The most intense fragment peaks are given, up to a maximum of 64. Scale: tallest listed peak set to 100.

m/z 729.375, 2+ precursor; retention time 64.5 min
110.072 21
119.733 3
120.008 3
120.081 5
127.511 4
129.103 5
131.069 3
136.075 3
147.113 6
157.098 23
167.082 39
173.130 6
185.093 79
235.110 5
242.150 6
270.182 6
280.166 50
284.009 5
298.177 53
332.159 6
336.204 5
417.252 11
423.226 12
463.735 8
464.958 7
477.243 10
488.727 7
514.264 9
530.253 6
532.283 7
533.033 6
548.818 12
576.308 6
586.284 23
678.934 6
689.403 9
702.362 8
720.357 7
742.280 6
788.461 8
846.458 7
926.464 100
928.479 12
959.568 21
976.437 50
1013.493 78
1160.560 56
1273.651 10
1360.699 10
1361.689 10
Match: PSIFSPGSVYFEK [99%]
Formula: C70H100N14O20
Calculated mass: 1456.7238 Da
Intensity explained: 70%
From protein: Amine oxidase [copper-containing] 2 (AOC2, O75106)
Location: 711-723
Organism: Homo sapiens
Residues whose order the peaks leave open: P6-V9, F11-E12
Peak assignments: imm. F (120.081), y1-18 (129.103), imm. Y (136.075), y1 (147.113), a2 (157.098), b2-18 (167.082), b2 (185.093), int. FS (235.110), a3 (270.182), b3-18 (280.166), b3 (298.177), int. FSP (332.159), y3 (423.226), y8^2+ (463.735), b5-18 (514.264), b5 (532.283), y4 (586.284), parent-18^2+ (720.357), y8 (926.464), y9 (1013.493), y10 (1160.560), y11 (1273.651), y12 (1360.699)

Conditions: Derived from Homo sapiens. Fragmentation | HCD.